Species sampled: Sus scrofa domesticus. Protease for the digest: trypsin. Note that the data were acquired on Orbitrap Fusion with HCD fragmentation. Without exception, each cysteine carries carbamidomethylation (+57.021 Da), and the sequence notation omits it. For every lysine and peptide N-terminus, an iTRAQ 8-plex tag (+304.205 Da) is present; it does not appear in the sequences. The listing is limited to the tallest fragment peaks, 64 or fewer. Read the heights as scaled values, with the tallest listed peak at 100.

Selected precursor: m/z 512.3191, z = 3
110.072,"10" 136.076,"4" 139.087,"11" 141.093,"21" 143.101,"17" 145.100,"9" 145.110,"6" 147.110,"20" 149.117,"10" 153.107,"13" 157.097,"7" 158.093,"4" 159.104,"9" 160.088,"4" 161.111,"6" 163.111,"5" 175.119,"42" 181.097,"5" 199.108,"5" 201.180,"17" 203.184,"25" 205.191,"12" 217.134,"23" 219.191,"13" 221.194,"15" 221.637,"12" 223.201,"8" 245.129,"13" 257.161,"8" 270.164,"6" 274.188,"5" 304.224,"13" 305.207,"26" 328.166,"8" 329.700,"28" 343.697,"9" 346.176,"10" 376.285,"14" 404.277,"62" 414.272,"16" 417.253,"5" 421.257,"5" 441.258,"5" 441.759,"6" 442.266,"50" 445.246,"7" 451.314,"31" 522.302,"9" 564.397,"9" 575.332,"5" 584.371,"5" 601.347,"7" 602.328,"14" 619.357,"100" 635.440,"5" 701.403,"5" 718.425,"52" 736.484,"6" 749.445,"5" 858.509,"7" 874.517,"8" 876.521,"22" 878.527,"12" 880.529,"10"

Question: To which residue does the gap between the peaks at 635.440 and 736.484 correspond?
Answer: That is a gap of 101.044, so it matches threonine (T) (residue mass 101.048).

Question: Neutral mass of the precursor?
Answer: 1533.935 Da, which is the difference m/z − 1.00728 multiplied by 3.

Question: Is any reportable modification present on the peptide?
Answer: No modifications to list.

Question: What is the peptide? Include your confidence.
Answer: HPFLTALK, 0.99

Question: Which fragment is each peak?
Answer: imm H 110.072, b1++ 221.637, b2++ 270.164, y2-NH3++ 274.188, b3++ 343.697, a1+ 414.272, b5-H2O++ 441.759, b1+ 442.266, y1+ 451.314, y2+ 564.397, y3+ 635.440, y4+ 736.484

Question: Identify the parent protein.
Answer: non-specific serine/threonine protein kinase (AKT2, A0A0B8RZS0), residues 209 to 216.